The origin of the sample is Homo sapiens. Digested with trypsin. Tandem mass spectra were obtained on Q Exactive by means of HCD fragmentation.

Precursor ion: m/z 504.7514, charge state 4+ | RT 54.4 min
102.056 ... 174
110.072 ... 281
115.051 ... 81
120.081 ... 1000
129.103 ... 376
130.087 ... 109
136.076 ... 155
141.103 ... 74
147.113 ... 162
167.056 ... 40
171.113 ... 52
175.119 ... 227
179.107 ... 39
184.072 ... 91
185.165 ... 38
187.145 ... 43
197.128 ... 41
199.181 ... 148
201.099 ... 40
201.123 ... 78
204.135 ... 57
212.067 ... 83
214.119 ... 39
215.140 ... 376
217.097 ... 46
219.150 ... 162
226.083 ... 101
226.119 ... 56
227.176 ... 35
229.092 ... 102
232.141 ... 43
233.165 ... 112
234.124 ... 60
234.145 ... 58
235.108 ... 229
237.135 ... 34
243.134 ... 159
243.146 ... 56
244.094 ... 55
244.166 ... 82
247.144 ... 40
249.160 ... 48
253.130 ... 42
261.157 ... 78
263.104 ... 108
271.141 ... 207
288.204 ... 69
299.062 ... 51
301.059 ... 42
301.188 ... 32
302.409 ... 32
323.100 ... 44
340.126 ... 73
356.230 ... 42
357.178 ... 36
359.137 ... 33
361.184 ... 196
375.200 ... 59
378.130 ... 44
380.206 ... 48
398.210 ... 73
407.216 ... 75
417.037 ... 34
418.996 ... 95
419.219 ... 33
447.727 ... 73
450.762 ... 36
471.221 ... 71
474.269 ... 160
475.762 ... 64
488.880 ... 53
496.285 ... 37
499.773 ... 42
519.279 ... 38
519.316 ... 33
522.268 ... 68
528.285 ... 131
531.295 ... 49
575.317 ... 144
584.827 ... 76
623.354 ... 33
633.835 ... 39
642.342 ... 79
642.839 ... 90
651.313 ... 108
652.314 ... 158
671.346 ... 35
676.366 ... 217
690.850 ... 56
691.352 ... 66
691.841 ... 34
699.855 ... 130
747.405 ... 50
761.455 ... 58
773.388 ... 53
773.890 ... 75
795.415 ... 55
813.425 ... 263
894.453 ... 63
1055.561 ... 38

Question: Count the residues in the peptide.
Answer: The peptide is 16 residues long.

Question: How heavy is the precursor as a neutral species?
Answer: Applying (m/z − 1.00728) × 4 yields 2014.976 Da.

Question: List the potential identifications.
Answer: LENNFDDIK(+114.04)HTTLGER
Estimated confidence: very strong, 99%
Could also be: none found

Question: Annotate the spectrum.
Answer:
175.12  y1+
361.18  y3+
474.27  y4+
575.32  y5+
676.37  y6+
813.43  y7+
407.22  y7++
1055.56  y8+
528.29  y8++
584.83  y9++
642.34  y10++
699.86  y11++
773.39  y12++
243.13  b2+
357.18  b3+
471.22  b4+
795.42  y7-H2O+
398.21  y7-H2O++
519.28  y8-H2O++
690.85  y11-H2O++
215.14  a2+
171.11  int(LG)
201.10  int(NN-CO)
226.08  int(EN-H2O)
229.09  int(NN)
235.11  int(FD-CO)
244.09  int(EN)
263.10  int(FD)
356.23  int(IK(+114.04))
378.13  int(FDD)
380.21  int(K(+114.04)H)
102.06  E immonium
110.07  H immonium
120.08  F immonium
642.84  y10++ isotope
691.35  y11-H2O++ isotope
773.89  y12++ isotope